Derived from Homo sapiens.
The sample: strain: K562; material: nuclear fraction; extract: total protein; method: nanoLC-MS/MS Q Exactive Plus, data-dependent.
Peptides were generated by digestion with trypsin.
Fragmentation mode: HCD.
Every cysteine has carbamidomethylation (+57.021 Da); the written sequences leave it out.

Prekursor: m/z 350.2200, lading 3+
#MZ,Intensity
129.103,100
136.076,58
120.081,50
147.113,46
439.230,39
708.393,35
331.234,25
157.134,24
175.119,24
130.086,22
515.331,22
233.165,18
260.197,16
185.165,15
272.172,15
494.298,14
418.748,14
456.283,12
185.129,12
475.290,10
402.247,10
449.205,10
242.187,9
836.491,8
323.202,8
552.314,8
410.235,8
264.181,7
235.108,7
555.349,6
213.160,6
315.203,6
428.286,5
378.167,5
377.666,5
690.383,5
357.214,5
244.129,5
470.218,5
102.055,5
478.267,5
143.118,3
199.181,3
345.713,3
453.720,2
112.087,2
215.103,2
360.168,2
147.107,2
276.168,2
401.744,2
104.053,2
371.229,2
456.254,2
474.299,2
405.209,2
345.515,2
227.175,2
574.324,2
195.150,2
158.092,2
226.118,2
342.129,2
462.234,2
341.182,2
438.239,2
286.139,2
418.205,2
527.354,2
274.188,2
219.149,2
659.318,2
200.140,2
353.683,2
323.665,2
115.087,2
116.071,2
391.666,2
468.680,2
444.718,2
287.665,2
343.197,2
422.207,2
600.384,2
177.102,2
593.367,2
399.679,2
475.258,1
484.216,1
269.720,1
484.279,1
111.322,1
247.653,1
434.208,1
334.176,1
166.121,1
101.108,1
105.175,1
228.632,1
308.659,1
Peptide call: VLKDVYALK
Match confidence: 99%
PTMs: none | Calculated monoisotopic mass: 1047.6328 Da | Precursor error: +5.1 ppm | Bonds covered: 8 of 8 | Protein match: Ribosome production factor 2 homolog (RPF2, Q9H7B2) | Neutral mass: 1047.638 Da | Order not fixed by the main ion series: none
Peak assignments:
147.113: y1+
260.197: y2+
331.234: y3+
166.121: y3++
494.298: y4+
247.653: y4++
593.367: y5+
708.393: y6+
836.491: y7+
418.748: y7++
475.290: y8++
213.160: b2+
456.283: b4+
555.349: b5+
129.103: y1-H2O+
130.086: y1-NH3+
242.187: y2-H2O+
690.383: y6-H2O+
410.235: y7-NH3++
195.150: b2-H2O+
185.165: a2+
428.286: a4+
527.354: a5+
334.176: int. VYA
343.197: int. KDV
357.214: int. LKD
378.167: int. DVY
449.205: int. DVYA
101.108: imm. K
136.076: imm. Y